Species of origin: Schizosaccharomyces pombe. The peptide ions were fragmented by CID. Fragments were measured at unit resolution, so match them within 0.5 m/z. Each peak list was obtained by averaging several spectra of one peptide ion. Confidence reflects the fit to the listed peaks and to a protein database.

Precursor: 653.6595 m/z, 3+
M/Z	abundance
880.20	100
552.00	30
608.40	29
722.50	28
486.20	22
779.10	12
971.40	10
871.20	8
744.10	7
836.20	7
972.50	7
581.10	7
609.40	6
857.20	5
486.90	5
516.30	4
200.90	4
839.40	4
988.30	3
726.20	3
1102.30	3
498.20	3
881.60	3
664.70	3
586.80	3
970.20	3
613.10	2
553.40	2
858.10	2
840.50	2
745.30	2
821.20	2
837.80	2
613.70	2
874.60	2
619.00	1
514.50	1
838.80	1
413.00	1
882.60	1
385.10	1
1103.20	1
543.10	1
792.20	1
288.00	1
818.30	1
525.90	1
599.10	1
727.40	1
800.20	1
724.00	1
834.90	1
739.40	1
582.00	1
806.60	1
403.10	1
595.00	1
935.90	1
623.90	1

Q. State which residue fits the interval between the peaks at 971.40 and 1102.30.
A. The interval measures 130.90 and matches methionine (M), residue mass 131.04.

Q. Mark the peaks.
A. 971.40: y8, 486.20: y8++, 1102.30: y9 +M, 608.40: y10++ +I, 664.70: y11++ +I, 722.50: y12++ +D, 779.10: y13++ +L, 836.20: y14++ +D, 880.20: y15++ +S, 200.90: b2 +AE, 516.30: b5 +SDL, 744.10: b7 +DI, 988.30: b9 +IM, 498.20: b5-H2O, 613.10: b6-H2O, 726.20: b7-H2O, 839.40: b8-H2O, 970.20: b9-H2O, 552.00: y9++ or y14-H2O+++, 840.50: b8-H2O M+1, 972.50: y8 M+1, 1103.20: y9 M+1

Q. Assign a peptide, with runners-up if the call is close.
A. AESDLDIIMPGYTHLQR
Probability correct: 99%

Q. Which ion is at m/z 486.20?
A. The peak at m/z 486.20 comes from y8++, that is, the last 8 residues (PGYTHLQR), charge 2+.

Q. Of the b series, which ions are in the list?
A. b2, b5, b7 and b9.